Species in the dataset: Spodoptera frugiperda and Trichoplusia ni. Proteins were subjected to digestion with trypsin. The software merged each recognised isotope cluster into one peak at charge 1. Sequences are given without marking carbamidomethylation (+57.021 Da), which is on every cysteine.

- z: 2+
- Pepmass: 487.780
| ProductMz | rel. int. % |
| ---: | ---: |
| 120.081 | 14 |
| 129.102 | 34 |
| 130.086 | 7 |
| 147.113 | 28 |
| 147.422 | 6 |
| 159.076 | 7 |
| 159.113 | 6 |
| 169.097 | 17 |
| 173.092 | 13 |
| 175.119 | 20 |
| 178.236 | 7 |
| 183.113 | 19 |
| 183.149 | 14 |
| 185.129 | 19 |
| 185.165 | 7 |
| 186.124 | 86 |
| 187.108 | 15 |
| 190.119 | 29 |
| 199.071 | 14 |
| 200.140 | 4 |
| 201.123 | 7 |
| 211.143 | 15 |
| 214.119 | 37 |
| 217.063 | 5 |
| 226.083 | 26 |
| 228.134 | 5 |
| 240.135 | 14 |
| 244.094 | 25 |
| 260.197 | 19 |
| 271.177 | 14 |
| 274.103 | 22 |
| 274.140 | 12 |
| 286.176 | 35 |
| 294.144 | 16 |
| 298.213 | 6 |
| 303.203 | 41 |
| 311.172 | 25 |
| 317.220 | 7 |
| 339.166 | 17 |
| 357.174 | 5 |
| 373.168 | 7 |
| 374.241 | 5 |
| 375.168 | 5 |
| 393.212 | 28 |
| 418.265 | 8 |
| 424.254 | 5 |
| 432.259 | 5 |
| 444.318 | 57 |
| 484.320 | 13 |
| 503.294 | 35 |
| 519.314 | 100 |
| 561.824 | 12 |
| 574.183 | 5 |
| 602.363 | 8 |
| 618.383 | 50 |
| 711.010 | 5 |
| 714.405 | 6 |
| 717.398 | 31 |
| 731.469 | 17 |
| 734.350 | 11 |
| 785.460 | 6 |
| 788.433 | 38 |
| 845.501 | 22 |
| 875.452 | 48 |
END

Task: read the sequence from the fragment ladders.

The precursor appears at m/z 487.780 with charge 2+; its neutral mass is 973.545 Da.

y series, C-terminal residue first, counted from water plus a proton (19.018):
y1 147.113: +128.095 = K
y3 317.220: +170.107 = a gap that fits A + V, or G + L/I (order open)
y4 418.265: +101.045 = T
y5 519.314: +101.049 = T
y6 618.383: +99.069 = V
y7 731.469: +113.086 = L/I
y8 845.501: +114.032 = N
What remains between the final y ion and the whole peptide (MH+)? 129.05 = E

b ions in order from the N-terminus, measured from a proton (1.007):
b2 244.094: +243.087 = a gap that fits D + Q, or E + N, or G + W (order open)
b3 357.174: +113.080 = L/I

That gives ENLVTT[170.107 Da]K; these steps do not settle the rest. Each L may be isoleucine.

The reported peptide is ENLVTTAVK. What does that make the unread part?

170.107: AV, 170.106 by calculation
Total: 973.544 Da calculated, 973.545 Da from the precursor.

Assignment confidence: confident, 99%
Ion assignments: 129.102 -> y1-H2O | 130.086 -> y1-NH3 | 147.113 -> y1 | 201.123 -> y4-NH3^2+ | 226.083 -> b2-H2O | 244.094 -> b2 | 274.140 -> int(TTA) | 317.220 -> y3 | 339.166 -> b3-H2O | 357.174 -> b3 | 418.265 -> y4 | 519.314 -> y5 | 618.383 -> y6 | 731.469 -> y7 | 845.501 -> y8